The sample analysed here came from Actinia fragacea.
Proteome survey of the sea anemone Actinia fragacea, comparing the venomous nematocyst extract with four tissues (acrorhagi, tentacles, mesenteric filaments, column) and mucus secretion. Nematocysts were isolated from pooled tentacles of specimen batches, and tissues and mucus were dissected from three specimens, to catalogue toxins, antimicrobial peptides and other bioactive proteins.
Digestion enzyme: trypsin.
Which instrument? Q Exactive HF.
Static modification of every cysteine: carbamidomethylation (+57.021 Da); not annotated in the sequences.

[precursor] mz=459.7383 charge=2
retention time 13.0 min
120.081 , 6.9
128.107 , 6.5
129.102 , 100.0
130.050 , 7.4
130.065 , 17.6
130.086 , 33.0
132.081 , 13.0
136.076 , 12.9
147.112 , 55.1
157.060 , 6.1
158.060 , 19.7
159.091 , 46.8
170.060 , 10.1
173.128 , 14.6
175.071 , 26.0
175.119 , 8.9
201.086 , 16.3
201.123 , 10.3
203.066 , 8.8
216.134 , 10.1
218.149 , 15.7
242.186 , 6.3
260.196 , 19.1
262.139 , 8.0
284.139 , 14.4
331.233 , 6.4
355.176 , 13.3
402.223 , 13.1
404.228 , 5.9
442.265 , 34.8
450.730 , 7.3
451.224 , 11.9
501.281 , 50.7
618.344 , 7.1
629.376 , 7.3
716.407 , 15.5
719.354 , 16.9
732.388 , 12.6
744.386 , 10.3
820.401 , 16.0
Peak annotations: [(147.112, "y(1) +K"), (262.139, "y(2) +D"), (618.344, "y(5) +DLK"), (732.388, "y(6) +N"), (129.102, "y(1)-H2O"), (130.086, "y(1)-NH3"), (450.730, "p-H2O++"), (451.224, "p-NH3++"), (159.091, "imm. W")]
Ranked matches:
  WNDLKDK, 95%
Elemental formula: C41H63N11O13; Calculated monoisotopic mass: 917.4607 Da; Precursor mass error: +1.5 ppm; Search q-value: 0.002; Protein: Spectrin alpha chain, non-erythrocytic 1-like (LOC116308157, A0A6P8J9G7); Protein positions: 875-881; Order taken from the database: D3-K5